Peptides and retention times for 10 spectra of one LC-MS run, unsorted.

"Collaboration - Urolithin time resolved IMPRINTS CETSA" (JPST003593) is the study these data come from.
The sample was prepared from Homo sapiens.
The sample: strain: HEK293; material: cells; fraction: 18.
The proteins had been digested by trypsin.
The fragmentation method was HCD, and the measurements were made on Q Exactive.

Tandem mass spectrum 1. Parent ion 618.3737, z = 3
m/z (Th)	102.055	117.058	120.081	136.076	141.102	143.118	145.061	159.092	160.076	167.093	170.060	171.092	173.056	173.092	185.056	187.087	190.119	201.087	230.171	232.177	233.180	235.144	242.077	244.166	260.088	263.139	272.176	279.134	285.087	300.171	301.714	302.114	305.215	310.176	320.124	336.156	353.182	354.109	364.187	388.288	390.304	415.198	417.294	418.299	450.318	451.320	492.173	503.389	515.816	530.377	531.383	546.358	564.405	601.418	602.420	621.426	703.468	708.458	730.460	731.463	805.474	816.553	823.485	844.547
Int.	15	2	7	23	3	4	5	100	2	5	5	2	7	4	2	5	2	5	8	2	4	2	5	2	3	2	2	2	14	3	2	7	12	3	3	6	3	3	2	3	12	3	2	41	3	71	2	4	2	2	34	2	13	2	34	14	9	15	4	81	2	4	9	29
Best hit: [+304.2071]-LIAELWDSGIK[+304.2071] (0.99)
Fragment matches:
ion	m/z
W immonium	159.092
b_4	731.463
y_1	451.320
b_1	418.299
b_2	531.383
b_3	602.420
b_5	844.547
E immonium	102.055
y_4	708.458
y_3	621.426
y_2	564.405
a_1	390.304
cleaved tag	305.215
y_5	823.485
a_4	703.468
internal-WD	302.114
internal-SG	145.061
internal-DSG-H2O	242.077
internal-AE	201.087
a_5	816.553
internal-AE-CO	173.092
a_2	503.389
internal-DSG	260.088
internal-LW	300.171
internal-LWD	415.198
internal-LW-CO	272.176
y_5-H2O	805.474
Recorded at 71.3 min

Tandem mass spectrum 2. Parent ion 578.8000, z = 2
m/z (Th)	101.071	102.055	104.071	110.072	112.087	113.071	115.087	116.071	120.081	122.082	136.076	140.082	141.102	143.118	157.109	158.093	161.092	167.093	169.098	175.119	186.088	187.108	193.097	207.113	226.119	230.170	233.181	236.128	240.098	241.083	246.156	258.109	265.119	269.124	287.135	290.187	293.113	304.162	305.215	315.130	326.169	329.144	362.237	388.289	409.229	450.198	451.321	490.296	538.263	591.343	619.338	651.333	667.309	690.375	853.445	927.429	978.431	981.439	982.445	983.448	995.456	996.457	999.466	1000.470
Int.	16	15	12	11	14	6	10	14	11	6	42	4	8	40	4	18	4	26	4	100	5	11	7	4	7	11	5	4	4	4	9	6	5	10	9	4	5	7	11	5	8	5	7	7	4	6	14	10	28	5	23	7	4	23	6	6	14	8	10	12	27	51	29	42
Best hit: [+304.2071]-GQEAYER (0.99)
Fragment matches:
ion	m/z
y_1	175.119
Y immonium	136.076
y_4	538.263
b_3	619.338
b_4	690.375
y_1-NH3	158.093
Q immonium	101.071
E immonium	102.055
R-NH3 immonium	112.087
cleaved tag	305.215
b_2	490.296
y_2-NH3	287.135
y_2	304.162
b_1	362.237
b_5	853.445
y_3-NH3	450.198
a_3	591.343
internal-QEA	329.144
y_5	667.309
y_1-H2O	157.109
Recorded at 23.7 min

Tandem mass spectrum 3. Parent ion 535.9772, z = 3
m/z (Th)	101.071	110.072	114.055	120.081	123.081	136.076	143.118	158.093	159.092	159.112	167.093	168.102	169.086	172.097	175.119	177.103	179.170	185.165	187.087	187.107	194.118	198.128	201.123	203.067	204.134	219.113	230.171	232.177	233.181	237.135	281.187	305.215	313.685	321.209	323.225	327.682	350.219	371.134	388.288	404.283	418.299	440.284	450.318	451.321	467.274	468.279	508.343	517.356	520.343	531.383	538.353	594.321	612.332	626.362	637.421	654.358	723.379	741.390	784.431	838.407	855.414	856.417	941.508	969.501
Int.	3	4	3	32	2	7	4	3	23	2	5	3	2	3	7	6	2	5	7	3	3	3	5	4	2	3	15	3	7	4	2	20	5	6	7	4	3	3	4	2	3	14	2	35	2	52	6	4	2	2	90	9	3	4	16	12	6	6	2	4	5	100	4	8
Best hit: [+304.2071]-YWSDLVSK[+304.2071] (0.99)
Fragment matches:
ion	m/z
b_4	856.417
y_2	538.353
b_1	468.279
y_1	451.321
W immonium	159.092
cleaved tag	305.215
y_3	637.421
a_1	440.284
b_2	654.358
b_5	969.501
Y immonium	136.076
b_3	741.390
b_3-H2O	723.379
a_2	626.362
b_4-H2O	838.407
internal-SD	203.067
a_5	941.508
internal-VS	187.107
y_2-H2O	520.343
internal-VS-CO	159.112
Recorded at 57.3 min

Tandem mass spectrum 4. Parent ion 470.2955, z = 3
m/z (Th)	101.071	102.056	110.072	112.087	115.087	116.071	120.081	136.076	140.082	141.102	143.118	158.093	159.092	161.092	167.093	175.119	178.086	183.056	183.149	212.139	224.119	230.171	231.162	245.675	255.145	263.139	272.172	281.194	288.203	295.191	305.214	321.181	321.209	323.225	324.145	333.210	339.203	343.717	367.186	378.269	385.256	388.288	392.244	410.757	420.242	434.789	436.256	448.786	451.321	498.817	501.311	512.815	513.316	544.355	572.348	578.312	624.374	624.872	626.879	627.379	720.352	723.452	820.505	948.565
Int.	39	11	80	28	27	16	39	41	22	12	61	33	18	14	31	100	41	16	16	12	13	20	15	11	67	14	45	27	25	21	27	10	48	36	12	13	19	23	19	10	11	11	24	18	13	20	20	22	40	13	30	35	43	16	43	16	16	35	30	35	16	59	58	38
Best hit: [+304.2071]-RGAPPLQLPR (0.99)
Fragment matches:
ion	m/z
y_1	175.119
y_2-NH3	255.145
y_6	723.452
y_7	820.505
y_2	272.172
b_3-NH3	572.348
y_4	513.316
Q immonium	101.071
y_9	948.565
b_7²⁺	512.815
y_1-NH3	158.093
b_2-NH3	501.311
R-NH3 immonium	112.087
cleaved tag	305.214
b_5²⁺	392.244
b_4²⁺	343.717
b_6²⁺	448.786
b_3²⁺	295.191
internal-PPLQ	436.256
internal-PLQ	339.203
y_7²⁺	410.757
b_1²⁺	231.162
y_3	385.256
Recorded at 36.7 min

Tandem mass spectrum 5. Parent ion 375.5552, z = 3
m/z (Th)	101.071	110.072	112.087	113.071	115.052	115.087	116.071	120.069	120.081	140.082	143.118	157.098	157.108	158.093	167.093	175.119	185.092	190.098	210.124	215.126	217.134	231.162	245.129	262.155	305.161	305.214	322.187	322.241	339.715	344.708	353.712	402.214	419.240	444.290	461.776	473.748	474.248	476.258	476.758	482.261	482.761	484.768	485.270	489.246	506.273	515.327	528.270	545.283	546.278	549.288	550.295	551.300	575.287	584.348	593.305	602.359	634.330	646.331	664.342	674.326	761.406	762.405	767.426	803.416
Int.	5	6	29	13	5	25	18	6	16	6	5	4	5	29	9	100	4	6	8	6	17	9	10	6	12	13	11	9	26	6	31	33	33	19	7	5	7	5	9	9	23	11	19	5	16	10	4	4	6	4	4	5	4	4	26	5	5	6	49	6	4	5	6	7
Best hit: [+304.2071]-RASSPFR (0.99)
Fragment matches:
ion	m/z
y_1	175.119
y_6	664.342
y_3	419.240
y_3-NH3	402.214
b_4²⁺	353.712
R-NH3 immonium	112.087
y_1-NH3	158.093
y_5	593.305
y_4	506.273
F immonium	120.081
cleaved tag	305.214
y_2-NH3	305.161
y_2	322.187
y_4-NH3²⁺	245.129
b_2-NH3	515.327
b_1²⁺	231.162
y_3²⁺	210.124
y_6-H2O	646.331
b_4-H2O²⁺	344.708
b_3-NH3	602.359
y_1-H2O	157.108
y_4-NH3	489.246
internal-SP-CO	157.098
internal-SP	185.092
Recorded at 24.5 min

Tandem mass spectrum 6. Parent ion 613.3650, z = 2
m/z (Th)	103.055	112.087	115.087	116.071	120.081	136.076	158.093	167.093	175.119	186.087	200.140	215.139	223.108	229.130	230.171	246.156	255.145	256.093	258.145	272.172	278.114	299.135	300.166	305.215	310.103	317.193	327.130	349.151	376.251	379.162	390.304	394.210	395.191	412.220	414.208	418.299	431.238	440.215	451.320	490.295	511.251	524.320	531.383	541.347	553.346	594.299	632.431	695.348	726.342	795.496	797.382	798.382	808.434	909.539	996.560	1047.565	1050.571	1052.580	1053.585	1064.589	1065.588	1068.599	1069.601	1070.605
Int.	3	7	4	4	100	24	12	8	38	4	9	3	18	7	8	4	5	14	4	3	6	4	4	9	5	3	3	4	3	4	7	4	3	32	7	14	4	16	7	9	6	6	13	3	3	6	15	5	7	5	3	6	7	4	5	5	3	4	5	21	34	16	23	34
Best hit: [+304.2071]-LLTYNAAR (0.99)
Fragment matches:
ion	m/z
y_1	175.119
Y immonium	136.076
b_3	632.431
b_1	418.299
b_2	531.383
y_1-NH3	158.093
cleaved tag	305.215
y_7	808.434
R-NH3 immonium	112.087
y_4-NH3	414.208
a_1	390.304
y_2-NH3	229.130
y_5	594.299
b_4	795.496
y_6	695.348
y_2	246.156
internal-YNA	349.151
b_5	909.539
y_3-NH3	300.166
internal-TYN	379.162
y_4	431.238
y_3	317.193
Recorded at 43.5 min

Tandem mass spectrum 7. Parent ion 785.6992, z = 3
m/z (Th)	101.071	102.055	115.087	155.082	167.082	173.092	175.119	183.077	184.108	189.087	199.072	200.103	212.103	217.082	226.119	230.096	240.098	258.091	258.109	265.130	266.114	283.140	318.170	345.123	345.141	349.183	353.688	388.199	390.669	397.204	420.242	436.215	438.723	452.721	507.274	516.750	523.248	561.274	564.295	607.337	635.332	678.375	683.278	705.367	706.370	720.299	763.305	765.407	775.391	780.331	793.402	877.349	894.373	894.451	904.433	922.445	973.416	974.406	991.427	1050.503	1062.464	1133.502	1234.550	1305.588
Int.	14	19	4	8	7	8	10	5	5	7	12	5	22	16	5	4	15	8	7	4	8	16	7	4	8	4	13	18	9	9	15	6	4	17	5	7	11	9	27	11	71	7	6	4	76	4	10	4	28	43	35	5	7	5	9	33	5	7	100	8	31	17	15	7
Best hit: [+304.2071]-DSGAASEQATAAPNPC[+57.0215]SSSSR (0.99)
Fragment matches:
ion	m/z
y_9	991.427
b_5	706.370
b_4	635.332
y_7	780.331
b_6	793.402
b_7	922.445
y_10	1062.464
b_6-H2O	775.391
b_3	564.295
internal-PN	212.103
E immonium	102.055
y_11	1133.502
internal-SE	217.082
internal-APN	283.140
b_1	420.242
y_12	1234.550
internal-EQ-H2O	240.098
Q immonium	101.071
internal-SE-H2O	199.072
y_5	523.248
a_4	607.337
y_7-NH3	763.305
y_1	175.119
y_7²⁺	390.669
b_7-H2O	904.433
internal-AT	173.092
b_8	1050.503
internal-AT-H2O	155.082
internal-PC[+57.0215]	258.091
internal-SEQ	345.141
y_13	1305.588
a_5	678.375
y_8	894.373
y_9-NH3	974.406
internal-EQ	258.109
internal-SE-CO	189.087
y_6	683.278
y_4	436.215
y_9-H2O	973.416
b_2	507.274
internal-QA	200.103
a_7	894.451
internal-PN-CO	184.108
y_8-NH3	877.349
a_6	765.407
y_3	349.183
internal-PC[+57.0215]-CO	230.096
internal-PC[+57.0215]S	345.123
Recorded at 30.2 min

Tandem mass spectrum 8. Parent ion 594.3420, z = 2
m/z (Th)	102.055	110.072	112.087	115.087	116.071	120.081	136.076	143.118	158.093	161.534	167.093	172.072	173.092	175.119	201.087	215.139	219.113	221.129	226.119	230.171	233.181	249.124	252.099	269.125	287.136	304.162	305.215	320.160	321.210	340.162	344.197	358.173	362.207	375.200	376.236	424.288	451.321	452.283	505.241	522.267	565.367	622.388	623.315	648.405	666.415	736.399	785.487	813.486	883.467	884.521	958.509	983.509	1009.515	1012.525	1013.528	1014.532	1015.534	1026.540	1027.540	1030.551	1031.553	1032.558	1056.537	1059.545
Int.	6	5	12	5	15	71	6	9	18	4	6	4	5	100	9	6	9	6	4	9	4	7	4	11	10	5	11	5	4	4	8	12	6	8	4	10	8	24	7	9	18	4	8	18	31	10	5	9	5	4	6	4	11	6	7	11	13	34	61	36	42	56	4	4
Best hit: [+304.2071]-FLTFAER (0.99)
Fragment matches:
ion	m/z
y_1	175.119
F immonium	120.081
b_3	666.415
b_1	452.283
b_3-H2O	648.405
y_1-NH3	158.093
b_2	565.367
y_3-NH3	358.173
R-NH3 immonium	112.087
cleaved tag	305.215
y_6	736.399
y_2-NH3	287.136
a_1	424.288
y_4	522.267
b_4	813.486
internal-FA	219.113
internal-AE	201.087
internal-LTF-H2O	344.197
y_3	375.200
y_5	623.315
y_4-NH3	505.241
internal-TF	249.124
internal-TF-CO	221.129
internal-LTF	362.207
internal-LT	215.139
E immonium	102.055
y_2	304.162
internal-TFA	320.160
internal-AE-CO	173.092
a_4	785.487
b_5	884.521
Recorded at 55.1 min

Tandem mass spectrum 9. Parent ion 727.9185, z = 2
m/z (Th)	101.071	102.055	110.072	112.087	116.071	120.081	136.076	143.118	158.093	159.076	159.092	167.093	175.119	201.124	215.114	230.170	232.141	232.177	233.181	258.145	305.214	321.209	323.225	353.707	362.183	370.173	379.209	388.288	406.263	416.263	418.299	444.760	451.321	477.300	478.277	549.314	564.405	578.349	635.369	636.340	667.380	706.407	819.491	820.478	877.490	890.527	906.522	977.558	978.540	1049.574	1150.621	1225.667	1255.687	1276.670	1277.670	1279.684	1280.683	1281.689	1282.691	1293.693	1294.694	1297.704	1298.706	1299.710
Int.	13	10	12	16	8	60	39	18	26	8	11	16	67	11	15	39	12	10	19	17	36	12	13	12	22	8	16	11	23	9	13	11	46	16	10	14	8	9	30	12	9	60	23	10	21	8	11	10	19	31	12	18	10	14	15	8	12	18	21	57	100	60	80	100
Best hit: [+304.2071]-TATGAISAVFGR (0.99)
Fragment matches:
ion	m/z
y_1	175.119
b_5	706.407
F immonium	120.081
cleaved tag	305.214
y_11	1049.574
b_4	635.369
y_1-NH3	158.093
b_6	819.491
b_1	406.263
y_3-NH3	362.183
y_9	877.490
y_10	978.540
internal-SAV	258.145
b_2	477.300
R-NH3 immonium	112.087
y_3	379.209
y_2-NH3	215.114
y_5	549.314
y_2	232.141
b_7	906.522
b_8	977.558
y_4	478.277
b_3	578.349
Recorded at 52.8 min

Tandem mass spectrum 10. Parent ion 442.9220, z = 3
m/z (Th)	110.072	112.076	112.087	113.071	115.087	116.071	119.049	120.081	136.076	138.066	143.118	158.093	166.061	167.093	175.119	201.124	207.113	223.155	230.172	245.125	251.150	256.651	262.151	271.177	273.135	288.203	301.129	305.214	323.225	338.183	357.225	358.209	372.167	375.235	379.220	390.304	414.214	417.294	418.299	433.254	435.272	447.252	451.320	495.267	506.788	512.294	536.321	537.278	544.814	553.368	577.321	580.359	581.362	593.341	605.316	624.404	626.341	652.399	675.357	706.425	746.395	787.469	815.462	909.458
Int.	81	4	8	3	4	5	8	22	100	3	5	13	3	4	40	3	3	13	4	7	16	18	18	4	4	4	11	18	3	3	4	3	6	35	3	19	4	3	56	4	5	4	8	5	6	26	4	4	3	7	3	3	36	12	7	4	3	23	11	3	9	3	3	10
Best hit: [+304.2071]-LYAYHLSR (0.99)
Fragment matches:
ion	m/z
Y immonium	136.076
H immonium	110.072
b_1	418.299
y_1	175.119
b_2	581.362
y_3	375.235
y_4	512.294
b_3	652.399
a_1	390.304
y_4²⁺	256.651
cleaved tag	305.214
y_2	262.151
internal-HL	251.150
internal-HL-CO	223.155
y_1-NH3	158.093
y_5	675.357
internal-YH	301.129
y_7	909.458
y_6	746.395
R-NH3 immonium	112.087
a_2	553.368
y_2-NH3	245.125
internal-AYH	372.167
y_4-NH3	495.267
a_3	624.404
internal-YHL	414.214
internal-YH-CO	273.135
y_3-H2O	357.225
b_4	815.462
a_4	787.469
y_3-NH3	358.209
y_5²⁺	338.183
internal-LS	201.124
Recorded at 38.7 min